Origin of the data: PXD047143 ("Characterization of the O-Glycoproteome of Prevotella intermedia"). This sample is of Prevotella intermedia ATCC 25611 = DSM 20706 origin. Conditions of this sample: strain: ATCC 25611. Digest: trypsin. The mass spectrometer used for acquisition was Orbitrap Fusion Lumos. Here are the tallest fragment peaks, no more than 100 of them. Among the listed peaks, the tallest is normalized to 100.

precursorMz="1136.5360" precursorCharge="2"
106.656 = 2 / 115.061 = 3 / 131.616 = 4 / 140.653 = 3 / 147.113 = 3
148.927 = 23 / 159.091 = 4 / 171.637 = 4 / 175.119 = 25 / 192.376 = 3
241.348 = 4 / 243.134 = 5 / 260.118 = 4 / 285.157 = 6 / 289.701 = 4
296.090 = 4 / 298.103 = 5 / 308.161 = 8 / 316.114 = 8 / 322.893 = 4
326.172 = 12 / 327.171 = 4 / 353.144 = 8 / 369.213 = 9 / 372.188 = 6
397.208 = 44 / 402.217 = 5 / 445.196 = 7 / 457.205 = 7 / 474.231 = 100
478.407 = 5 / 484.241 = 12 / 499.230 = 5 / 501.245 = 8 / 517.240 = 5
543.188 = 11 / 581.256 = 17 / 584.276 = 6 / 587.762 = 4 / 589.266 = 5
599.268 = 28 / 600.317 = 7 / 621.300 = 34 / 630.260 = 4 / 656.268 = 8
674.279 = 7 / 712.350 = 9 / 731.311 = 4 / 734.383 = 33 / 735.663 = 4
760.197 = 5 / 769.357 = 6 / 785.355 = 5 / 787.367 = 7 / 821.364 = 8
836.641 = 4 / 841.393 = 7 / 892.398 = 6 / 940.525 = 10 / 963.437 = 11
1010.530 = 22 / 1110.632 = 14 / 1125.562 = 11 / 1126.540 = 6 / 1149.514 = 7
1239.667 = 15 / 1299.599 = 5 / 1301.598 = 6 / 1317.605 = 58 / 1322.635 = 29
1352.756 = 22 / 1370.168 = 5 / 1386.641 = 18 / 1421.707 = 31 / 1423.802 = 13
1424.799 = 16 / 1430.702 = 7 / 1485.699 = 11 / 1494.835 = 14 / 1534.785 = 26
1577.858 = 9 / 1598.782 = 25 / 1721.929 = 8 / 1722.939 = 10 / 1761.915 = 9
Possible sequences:
1. EDAMGGILVM[+15.9949]NDYILFPSDR [0.99]
Modifications: oxidation on M10 | Cleavages seen: 10 of 19 | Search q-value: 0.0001 | Measured neutral mass: 2271.057 Da | Residues whose order the peaks leave open: E1-A3, M4-I7, M10-N11, Y13-I14, P17-D19
Assignments:
y1 175.119
y4 474.231
y5 621.300
y6 734.383
y8 1010.530
y9 1125.562
y11 1386.641
y12 1485.699
y13 1598.782
b3 316.114
b7 674.279
b8 787.367
y4-NH3 457.205
y11-CH4SO 1322.635
y12-CH4SO 1421.707
y13-CH4SO 1534.785
y16-CH4SO 1761.915
b3-H2O 298.103
b6-H2O 543.188
b7-H2O 656.268
b8-H2O 769.357
Looks chimeric with: VTNGLGSM[+15.9949]AAIEAVQLVVYYR/2 at m/z 1135.60, with b4 372.188, y3 501.245, y4 600.317, y7 940.525, y9 1110.632, y10 1239.667, y11 1352.756, y12 1423.802, y13 1494.835